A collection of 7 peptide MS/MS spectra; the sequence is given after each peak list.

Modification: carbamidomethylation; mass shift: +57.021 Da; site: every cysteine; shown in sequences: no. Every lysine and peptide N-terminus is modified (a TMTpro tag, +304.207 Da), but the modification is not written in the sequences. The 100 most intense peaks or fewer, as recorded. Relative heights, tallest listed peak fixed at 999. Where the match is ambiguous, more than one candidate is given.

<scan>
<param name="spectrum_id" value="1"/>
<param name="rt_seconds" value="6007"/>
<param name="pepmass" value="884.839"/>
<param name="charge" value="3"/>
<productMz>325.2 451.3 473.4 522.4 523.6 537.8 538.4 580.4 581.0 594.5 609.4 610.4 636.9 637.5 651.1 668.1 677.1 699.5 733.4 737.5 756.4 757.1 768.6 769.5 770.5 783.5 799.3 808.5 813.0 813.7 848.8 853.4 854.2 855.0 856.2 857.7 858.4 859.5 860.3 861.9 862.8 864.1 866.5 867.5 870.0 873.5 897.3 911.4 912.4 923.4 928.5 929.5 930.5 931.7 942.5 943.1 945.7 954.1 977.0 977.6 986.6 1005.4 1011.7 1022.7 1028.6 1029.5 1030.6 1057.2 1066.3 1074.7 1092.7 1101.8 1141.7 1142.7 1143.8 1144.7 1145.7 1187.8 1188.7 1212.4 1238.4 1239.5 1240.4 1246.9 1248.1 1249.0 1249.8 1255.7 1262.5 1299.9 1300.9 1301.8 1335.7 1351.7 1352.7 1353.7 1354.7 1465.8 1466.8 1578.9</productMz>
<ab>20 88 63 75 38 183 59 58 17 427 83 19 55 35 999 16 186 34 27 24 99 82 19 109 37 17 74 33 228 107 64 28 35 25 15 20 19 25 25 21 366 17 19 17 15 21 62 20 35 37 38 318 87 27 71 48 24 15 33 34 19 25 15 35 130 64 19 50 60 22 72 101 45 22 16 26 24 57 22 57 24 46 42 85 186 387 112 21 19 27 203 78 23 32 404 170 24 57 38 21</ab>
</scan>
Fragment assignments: 451.3 is y1, 522.4 is y2, 609.4 is y3, 769.5 is y4, 929.5 is y5, 1028.6 is y6, 1141.7 is y7, 1255.7 is y8, 1352.7 is y9, 677.1 is y9(2+), 1465.8 is y10, 733.4 is y10(2+), 1578.9 is y11, 737.5 is b1, 808.5 is b2, 945.7 is b3, 473.4 is b3(2+), 1074.7 is b4, 537.8 is b4(2+), 1187.8 is b5, 594.5 is b5(2+), 1300.9 is b6, 651.1 is b6(2+), 699.5 is b7(2+), 756.4 is b8(2+), 813.0 is b9(2+), 862.8 is b10(2+), 1022.7 is b12(2+), 1066.3 is b13(2+), 1101.8 is b14(2+), 1335.7 is y9-NH3, 610.4 is y3 M+1, 770.5 is y4 M+1, 930.5 is y5 M+1, 1029.5 is y6 M+1, 1142.7 is y7 M+1, 1188.7 is b5 M+1, 1301.8 is b6 M+1, 1353.7 is y9 M+1, 1466.8 is y10 M+1
Proposed peptide: KAHEILPNLVCCSAK (0.99)
Bonds covered: 14 of 14
Protein: T-complex protein 1 subunit theta (CCT8, P50990)
Taxon: Homo sapiens
Order not shown by the fragments: none

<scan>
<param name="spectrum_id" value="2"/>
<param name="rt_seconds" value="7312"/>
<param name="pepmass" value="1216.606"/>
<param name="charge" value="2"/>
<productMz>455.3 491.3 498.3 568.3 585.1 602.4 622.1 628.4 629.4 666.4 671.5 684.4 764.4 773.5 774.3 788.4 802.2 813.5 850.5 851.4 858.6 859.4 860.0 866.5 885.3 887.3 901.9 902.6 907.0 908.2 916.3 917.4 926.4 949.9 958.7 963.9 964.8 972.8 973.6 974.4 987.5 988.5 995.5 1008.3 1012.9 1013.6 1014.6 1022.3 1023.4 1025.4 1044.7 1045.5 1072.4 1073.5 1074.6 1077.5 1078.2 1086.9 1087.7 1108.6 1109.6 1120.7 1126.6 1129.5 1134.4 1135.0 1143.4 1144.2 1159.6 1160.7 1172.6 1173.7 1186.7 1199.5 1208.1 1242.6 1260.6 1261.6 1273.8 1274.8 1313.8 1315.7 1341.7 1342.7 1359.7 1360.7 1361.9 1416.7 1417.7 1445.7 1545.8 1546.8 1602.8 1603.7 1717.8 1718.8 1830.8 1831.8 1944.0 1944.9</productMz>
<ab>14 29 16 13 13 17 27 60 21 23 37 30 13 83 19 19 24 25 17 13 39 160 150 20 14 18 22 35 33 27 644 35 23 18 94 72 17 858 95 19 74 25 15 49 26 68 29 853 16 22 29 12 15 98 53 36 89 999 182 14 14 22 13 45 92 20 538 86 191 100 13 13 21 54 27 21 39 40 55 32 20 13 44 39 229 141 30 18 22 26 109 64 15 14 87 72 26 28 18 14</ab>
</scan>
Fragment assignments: 602.4 is y5, 1073.5 is y10, 1273.8 is y12, 1445.7 is y14, 491.3 is b2, 628.4 is b3, 987.5 is b6, 1159.6 is b8, 1260.6 is b9, 1359.7 is b10, 1545.8 is b12, 773.5 is b12(2+), 1602.8 is b13, 1717.8 is b14, 859.4 is b14(2+), 1830.8 is b15, 1944.0 is b16, 972.8 is b16(2+), 1022.3 is b17(2+), 1086.9 is b18(2+), 1143.4 is b19(2+), 813.5 is y7-NH3, 1242.6 is b9-H2O, 1341.7 is b10-H2O, 916.3 is b5 or b15(2+), 629.4 is b3 M+1, 988.5 is b6 M+1, 1074.6 is y10 M+1, 1160.7 is b8 M+1, 1274.8 is y12 M+1, 1360.7 is b10 M+1, 1546.8 is b12 M+1, 1603.7 is b13 M+1, 1718.8 is b14 M+1, 1831.8 is b15 M+1, 1944.9 is b16 M+1
Proposed peptide: SVHCQAGDTVGEGDLLVELE (0.99)
Bonds covered: 14 of 19
Protein: Propionyl-CoA carboxylase alpha chain, mitochondrial (PCCA, P05165)
Taxon: Homo sapiens
Order not shown by the fragments: S1-V2, C4-A6, G7-D8, G11-E12

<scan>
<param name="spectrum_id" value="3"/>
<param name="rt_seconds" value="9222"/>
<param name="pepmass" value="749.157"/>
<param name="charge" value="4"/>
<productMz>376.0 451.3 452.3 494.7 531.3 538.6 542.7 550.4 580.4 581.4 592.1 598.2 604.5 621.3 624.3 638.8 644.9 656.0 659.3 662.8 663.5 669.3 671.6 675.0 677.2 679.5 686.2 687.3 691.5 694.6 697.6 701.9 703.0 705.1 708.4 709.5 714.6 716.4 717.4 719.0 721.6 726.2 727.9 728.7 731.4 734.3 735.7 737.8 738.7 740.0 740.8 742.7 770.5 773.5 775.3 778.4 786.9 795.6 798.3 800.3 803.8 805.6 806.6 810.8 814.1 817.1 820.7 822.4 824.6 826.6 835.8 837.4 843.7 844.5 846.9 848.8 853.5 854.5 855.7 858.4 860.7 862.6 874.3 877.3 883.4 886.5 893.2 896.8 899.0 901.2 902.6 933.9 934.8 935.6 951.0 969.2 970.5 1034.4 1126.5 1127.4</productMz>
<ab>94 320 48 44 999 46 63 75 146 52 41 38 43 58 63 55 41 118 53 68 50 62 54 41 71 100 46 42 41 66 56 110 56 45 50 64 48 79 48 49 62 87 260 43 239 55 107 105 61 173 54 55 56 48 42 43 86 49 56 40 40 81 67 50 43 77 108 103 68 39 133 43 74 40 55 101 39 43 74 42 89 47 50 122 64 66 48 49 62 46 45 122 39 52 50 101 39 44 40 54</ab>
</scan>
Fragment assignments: 451.3 is y1, 580.4 is y2, 835.8 is y12(2+), 820.7 is b11(2+), 877.3 is b12(2+), 933.9 is b13(2+), 969.2 is b14(2+)
Proposed peptide: FFLEEIQLGEELLAQGEYEK (0.90)
Bonds covered: 7 of 19
Protein: Mitochondrial import receptor subunit TOM20 homolog (TOMM20, Q15388)
Taxon: Homo sapiens
Order not shown by the fragments: F1-L8, G9-E11, Q15-Y18

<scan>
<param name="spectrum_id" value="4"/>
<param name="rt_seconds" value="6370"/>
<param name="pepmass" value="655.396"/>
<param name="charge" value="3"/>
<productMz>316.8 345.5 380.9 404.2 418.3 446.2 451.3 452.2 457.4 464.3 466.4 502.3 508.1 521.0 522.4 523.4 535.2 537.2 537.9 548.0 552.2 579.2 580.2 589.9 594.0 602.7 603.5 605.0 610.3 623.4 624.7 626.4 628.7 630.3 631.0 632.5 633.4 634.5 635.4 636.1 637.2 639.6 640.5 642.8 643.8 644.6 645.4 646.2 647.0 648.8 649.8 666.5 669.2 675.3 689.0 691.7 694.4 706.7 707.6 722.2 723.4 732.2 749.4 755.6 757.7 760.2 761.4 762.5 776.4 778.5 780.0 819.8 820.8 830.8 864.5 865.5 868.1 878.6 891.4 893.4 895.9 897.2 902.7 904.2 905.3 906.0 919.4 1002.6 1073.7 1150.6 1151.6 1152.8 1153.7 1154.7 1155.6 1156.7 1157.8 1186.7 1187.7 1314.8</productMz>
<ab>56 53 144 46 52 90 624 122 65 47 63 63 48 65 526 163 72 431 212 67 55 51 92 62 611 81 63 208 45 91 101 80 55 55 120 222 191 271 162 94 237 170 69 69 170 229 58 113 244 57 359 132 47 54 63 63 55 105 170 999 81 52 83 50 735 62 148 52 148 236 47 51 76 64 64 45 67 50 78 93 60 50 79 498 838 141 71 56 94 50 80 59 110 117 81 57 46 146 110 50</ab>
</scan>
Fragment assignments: 451.3 is y1, 522.4 is y2, 778.5 is y4, 891.4 is y5, 446.2 is y5(2+), 1002.6 is b6, 1073.7 is b7, 537.2 is b7(2+), 1186.7 is b8, 594.0 is b8(2+), 1314.8 is b9, 722.2 is b10(2+), 757.7 is b11(2+), 761.4 is y4-NH3, 649.8 is precursor-H2O(3+), 452.2 is y1 M+1, 523.4 is y2 M+1, 762.5 is y4-NH3 M+1, 1187.7 is b8 M+1
Proposed peptide: RVELEAALQQAK (0.99)
Bonds covered: 6 of 11
Protein: Keratin, type II cytoskeletal 4 (KRT4, P19013)
Taxon: Homo sapiens
Order not shown by the fragments: R1-A6

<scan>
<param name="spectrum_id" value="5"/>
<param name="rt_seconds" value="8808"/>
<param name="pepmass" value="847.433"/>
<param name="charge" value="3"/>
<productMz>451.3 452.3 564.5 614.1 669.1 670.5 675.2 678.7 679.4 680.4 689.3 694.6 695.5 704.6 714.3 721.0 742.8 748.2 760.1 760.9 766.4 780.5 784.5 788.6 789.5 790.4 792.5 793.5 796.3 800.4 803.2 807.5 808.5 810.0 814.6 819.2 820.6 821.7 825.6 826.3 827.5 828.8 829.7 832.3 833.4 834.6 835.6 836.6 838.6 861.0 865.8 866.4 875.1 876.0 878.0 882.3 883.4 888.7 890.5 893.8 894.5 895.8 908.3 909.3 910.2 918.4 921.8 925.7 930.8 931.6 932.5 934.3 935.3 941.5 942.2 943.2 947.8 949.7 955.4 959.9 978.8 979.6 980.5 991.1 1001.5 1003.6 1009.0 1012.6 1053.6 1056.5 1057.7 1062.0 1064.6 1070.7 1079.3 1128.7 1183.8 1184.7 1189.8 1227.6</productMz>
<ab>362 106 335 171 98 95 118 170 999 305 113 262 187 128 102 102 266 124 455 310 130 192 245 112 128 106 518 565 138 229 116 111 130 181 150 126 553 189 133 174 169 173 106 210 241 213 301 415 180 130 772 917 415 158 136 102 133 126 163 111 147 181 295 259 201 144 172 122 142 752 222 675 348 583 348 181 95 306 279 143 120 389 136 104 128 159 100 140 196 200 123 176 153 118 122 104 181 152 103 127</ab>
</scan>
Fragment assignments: 679.4 is y5, 792.5 is y6, 955.4 is y7, 1056.5 is y8, 861.0 is y13(2+), 925.7 is y14(2+), 820.6 is b4, 1064.6 is b6, 1227.6 is b7, 742.8 is b9(2+), 793.5 is b10(2+), 875.1 is b11(2+), 931.6 is b12(2+), 1183.8 is b16(2+), 1062.0 is y16(2+) or b14(2+), 680.4 is y5 M+1, 821.7 is b4 M+1
Proposed peptide: IWSEPFYQETYLPYMIR (0.90)
Bonds covered: 9 of 16
Protein: DNA-dependent protein kinase catalytic subunit (PRKDC, P78527)
Taxon: Homo sapiens
Order not shown by the fragments: I1-S3, P5-F6, Q8-E9, P13-I16

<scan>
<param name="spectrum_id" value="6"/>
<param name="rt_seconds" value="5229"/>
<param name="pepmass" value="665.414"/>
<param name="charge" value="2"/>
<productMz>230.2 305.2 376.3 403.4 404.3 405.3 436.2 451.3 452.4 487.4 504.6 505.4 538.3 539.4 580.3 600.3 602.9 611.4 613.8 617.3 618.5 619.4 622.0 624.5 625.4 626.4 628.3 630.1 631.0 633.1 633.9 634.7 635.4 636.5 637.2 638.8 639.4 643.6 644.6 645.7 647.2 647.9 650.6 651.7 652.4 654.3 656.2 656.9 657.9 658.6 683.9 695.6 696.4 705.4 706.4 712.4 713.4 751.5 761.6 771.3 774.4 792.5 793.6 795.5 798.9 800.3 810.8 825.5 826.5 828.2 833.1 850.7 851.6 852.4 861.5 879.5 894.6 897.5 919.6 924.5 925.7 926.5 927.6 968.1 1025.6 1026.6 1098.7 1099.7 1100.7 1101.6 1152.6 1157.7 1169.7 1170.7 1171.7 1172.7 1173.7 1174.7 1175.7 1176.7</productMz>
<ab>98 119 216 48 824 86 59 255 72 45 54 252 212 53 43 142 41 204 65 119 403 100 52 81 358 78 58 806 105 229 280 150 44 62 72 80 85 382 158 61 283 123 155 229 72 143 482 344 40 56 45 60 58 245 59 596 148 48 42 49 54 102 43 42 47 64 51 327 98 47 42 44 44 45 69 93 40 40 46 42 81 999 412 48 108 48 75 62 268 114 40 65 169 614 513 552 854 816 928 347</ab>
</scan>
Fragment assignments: 451.3 is y1, 538.3 is y2, 625.4 is y3, 712.4 is y4, 825.5 is y5, 926.5 is y6, 404.3 is b1, 505.4 is b2, 618.5 is b3, 705.4 is b4, 792.5 is b5, 879.5 is b6, 487.4 is b2-H2O, 774.4 is b5-H2O, 861.5 is b6-H2O, 376.3 is a1, 656.2 is precursor-H2O(2+), 405.3 is b1 M+1, 452.4 is y1 M+1, 539.4 is y2 M+1, 619.4 is b3 M+1, 626.4 is y3 M+1, 706.4 is b4 M+1, 713.4 is y4 M+1, 793.6 is b5 M+1, 826.5 is y5 M+1, 927.6 is y6 M+1
Proposed peptide: VTLSSSK (0.99)
Bonds covered: 6 of 6
Protein: WASH complex subunit 2A (WASHC2A, Q641Q2)
Taxon: Homo sapiens
Order not shown by the fragments: none

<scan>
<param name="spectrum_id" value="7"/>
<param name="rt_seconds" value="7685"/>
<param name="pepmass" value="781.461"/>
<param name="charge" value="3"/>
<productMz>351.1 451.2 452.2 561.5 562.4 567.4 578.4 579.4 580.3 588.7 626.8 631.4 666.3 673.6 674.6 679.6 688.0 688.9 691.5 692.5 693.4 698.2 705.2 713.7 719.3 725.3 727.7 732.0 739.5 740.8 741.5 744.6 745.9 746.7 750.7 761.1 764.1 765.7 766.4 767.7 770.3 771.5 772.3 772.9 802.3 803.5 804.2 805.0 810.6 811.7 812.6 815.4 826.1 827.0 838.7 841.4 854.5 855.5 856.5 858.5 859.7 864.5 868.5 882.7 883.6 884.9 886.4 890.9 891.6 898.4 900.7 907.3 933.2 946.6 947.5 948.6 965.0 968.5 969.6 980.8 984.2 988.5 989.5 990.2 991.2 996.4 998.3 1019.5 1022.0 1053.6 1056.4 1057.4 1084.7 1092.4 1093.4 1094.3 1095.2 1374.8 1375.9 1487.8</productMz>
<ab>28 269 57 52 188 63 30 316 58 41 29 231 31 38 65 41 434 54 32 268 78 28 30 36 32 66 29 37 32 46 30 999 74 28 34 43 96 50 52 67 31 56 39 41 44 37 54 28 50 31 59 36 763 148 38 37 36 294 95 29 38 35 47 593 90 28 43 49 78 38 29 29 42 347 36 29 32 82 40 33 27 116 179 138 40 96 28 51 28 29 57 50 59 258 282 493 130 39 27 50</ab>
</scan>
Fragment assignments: 451.2 is y1, 579.4 is y2, 692.5 is y3, 855.5 is y4, 968.5 is y5, 567.4 is b7(2+), 631.4 is b8(2+), 1374.8 is b9, 688.0 is b9(2+), 1487.8 is b10, 744.6 is b10(2+), 826.1 is b11(2+), 882.7 is b12(2+), 946.6 is b13(2+), 562.4 is y2-NH3, 858.5 is b5-NH3, 452.2 is y1 M+1, 580.3 is y2 M+1, 693.4 is y3 M+1, 856.5 is y4 M+1, 969.6 is y5 M+1, 1375.9 is b9 M+1
Proposed peptide: IRPGFEEQILYLQK (0.99)
Bonds covered: 7 of 13
Protein: GRIP and coiled-coil domain-containing protein 2 (GCC2, Q8IWJ2)
Taxon: Homo sapiens
Order not shown by the fragments: I1-E7

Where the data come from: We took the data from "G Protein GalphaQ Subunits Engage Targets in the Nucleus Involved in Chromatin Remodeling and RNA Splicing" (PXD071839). Source species: Homo sapiens. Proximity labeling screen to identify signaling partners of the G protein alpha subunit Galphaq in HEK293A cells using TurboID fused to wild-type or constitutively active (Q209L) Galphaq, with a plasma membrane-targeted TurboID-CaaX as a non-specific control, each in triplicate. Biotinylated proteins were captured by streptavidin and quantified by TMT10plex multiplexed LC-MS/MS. Sample details: strain: HEK293A; material: cells; extract: streptavidin pulldown of biotinylated proteins; multiplexed conditions: Galphaq(Q209L)-TurboID, Galphaq(wild type)-TurboID, TurboID-CaaX control. Proteolysis: trypsin. Note that the data were acquired on Orbitrap Fusion with CID fragmentation. Fragment tolerance: 0.5 m/z.